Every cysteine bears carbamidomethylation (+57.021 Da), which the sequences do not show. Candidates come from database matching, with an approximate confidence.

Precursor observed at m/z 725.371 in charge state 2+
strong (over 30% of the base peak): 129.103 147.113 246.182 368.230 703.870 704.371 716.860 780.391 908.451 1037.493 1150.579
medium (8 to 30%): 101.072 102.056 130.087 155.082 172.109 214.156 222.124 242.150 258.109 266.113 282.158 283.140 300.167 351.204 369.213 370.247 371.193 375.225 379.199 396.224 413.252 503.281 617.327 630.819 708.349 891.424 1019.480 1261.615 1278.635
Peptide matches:
  (carb)-KQIEQYNQEVK - fairly confident, 90%
PTMs: carbamylation on the N-terminus; Theoretical neutral mass: 1448.7260 Da; Intensity explained: 75%; Protein match: ATP synthase subunit alpha, chloroplastic (atpA, P06283); Observed mass: 1448.727 Da
Peaks accounted for:
101.072,imm Q
102.056,imm E
129.103,y1-18
130.087,y1-17
147.113,y1
172.109,b1
214.156,internal QI-28
242.150,internal QI
246.182,y2
258.109,internal EQ
282.158,b2-18
283.140,b2-17
300.167,b2
371.193,internal QIE
375.225,y3
396.224,b3-17
413.252,b3
503.281,y4
617.327,y5
630.819,y10-18^2
716.860,precursor-17^2
780.391,y6
891.424,y7-17
908.451,y7
1019.480,y8-18
1037.493,y8
1150.579,y9
1261.615,y10-17
1278.635,y10

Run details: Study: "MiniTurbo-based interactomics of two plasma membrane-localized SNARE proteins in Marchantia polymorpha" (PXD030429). The sample material stems from Marchantia polymorpha. Digested with trypsin. Spectra from Q Exactive, fragmentation method HCD.